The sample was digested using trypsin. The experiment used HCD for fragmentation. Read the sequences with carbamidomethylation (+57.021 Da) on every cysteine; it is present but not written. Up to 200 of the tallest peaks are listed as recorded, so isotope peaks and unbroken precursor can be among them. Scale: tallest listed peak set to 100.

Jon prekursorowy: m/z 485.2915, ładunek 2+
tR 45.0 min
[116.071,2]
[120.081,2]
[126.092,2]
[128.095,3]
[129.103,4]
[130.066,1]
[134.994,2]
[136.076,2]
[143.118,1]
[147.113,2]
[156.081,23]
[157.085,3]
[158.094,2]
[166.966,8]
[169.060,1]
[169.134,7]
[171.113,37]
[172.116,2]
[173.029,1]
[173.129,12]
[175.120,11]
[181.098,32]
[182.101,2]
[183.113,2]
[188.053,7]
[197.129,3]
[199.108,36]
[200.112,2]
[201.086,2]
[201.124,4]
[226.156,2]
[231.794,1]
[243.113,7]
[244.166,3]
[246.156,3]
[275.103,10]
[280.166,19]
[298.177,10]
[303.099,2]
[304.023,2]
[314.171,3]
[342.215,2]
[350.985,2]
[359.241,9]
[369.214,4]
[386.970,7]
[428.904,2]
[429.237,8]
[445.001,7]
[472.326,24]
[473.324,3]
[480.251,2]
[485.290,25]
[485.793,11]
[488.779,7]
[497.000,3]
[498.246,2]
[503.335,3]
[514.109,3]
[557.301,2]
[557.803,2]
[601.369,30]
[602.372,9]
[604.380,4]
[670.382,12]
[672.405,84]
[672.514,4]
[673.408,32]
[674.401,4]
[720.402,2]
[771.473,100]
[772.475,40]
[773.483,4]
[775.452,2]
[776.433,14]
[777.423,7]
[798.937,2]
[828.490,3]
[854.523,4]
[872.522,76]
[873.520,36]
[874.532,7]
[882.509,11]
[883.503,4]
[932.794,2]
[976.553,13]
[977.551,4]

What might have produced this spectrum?
PTVAELLAR
Probability: 0.99
Next best: none

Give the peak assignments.
- y1-NH3, 158.094
- a2, 171.113
- a2 isotope, 172.116
- internal TV-CO, 173.129
- y1, 175.120
- b2-H2O, 181.098
- b2-H2O isotope, 182.101
- internal TV-H2O, 183.113
- b2, 199.108
- b2 isotope, 200.112
- internal AE, 201.086
- internal TV, 201.124
- y2, 246.156
- b3-H2O, 280.166
- b3, 298.177
- internal AEL, 314.171
- y3-NH3, 342.215
- y3, 359.241
- b4, 369.214
- y4, 472.326
- b5-H2O, 480.251
- precursor^2+, 485.290
- precursor^2+ isotope, 485.793
- y5, 601.369
- y5 isotope, 602.372
- y6, 672.405
- y6 isotope, 673.408
- y7, 771.473
- y7 isotope, 772.475
- y7 2nd isotope, 773.483
- y8, 872.522
- y8 isotope, 873.520

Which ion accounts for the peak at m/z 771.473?
m/z 771.473 represents y7, namely the last 7 residues (VAELLAR), charge 1+.

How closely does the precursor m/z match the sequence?
Computed m/z 485.2900, giving +3.1 ppm error.

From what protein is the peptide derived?
Phosphatase and actin regulator 4 (PHACTR4, Q8IZ21), residues 631 to 639.

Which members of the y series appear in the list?
y1, y2, y3, y4, y5, y6, y7 and y8.